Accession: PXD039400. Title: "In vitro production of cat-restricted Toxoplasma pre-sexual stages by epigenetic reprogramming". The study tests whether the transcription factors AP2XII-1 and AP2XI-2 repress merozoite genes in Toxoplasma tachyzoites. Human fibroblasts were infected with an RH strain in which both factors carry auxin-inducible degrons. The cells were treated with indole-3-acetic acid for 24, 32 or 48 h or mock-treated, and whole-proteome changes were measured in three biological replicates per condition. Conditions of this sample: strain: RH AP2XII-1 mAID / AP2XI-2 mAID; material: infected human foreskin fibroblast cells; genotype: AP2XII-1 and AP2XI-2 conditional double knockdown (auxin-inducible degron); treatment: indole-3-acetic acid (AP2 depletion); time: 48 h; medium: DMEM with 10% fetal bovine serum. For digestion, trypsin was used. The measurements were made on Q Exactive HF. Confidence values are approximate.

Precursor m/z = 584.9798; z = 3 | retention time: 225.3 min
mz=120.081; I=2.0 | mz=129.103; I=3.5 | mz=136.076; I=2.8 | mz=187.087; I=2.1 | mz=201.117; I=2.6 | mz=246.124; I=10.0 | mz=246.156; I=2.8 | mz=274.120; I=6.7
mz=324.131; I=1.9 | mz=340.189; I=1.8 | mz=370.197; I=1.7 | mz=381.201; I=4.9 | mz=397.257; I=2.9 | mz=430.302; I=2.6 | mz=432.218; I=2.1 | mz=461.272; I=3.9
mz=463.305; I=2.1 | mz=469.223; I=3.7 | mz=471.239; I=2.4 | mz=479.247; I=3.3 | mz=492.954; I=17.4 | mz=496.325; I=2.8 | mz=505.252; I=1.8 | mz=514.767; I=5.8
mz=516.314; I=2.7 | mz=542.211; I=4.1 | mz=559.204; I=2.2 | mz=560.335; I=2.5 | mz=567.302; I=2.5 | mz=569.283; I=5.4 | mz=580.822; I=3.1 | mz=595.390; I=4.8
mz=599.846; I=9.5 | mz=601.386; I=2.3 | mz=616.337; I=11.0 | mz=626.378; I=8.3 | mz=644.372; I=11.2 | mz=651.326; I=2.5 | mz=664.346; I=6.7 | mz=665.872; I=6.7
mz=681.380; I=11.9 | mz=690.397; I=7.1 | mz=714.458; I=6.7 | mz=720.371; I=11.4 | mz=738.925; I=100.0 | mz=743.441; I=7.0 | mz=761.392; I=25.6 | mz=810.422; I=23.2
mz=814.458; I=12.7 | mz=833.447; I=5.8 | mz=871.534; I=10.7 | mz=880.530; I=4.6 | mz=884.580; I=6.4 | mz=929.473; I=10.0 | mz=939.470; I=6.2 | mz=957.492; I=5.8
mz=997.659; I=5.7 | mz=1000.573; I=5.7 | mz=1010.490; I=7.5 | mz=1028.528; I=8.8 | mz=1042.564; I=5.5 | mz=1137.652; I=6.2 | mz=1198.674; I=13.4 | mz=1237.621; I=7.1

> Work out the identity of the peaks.
  810.422 b6
  681.380 b5
  644.372 y5
  1010.490 b8
  1237.621 b10
  743.441 y6
  939.470 b7
  516.314 y4
  463.305 b4

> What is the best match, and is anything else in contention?
1. HLLVW[Dioxidation]EEAVQEVLR - probable

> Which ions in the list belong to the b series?
b4, b5, b6, b7, b8 and b10.